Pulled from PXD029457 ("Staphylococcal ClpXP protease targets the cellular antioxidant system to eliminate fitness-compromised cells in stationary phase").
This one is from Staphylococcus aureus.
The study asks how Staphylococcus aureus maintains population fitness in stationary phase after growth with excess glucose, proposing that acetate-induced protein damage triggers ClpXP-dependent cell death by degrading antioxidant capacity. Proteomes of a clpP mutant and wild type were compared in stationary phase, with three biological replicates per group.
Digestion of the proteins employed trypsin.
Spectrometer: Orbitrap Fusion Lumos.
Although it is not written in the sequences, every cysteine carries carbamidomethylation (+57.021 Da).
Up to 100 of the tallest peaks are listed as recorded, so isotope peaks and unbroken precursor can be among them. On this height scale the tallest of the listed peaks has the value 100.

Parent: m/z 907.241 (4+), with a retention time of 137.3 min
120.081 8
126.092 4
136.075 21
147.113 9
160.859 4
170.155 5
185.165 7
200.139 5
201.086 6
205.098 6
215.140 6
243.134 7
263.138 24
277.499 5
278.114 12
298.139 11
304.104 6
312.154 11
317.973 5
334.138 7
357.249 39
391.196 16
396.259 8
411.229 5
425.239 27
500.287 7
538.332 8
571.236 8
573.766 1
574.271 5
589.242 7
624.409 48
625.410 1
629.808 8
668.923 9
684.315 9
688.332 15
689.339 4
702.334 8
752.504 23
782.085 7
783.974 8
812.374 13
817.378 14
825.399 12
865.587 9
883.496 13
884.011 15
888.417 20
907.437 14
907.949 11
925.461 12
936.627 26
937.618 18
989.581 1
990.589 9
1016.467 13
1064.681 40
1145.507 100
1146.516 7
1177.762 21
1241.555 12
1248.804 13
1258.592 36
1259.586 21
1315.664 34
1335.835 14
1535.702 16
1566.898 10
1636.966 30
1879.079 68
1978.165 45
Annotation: -
Candidate: no reliable match
Neutral mass: 3624.935 Da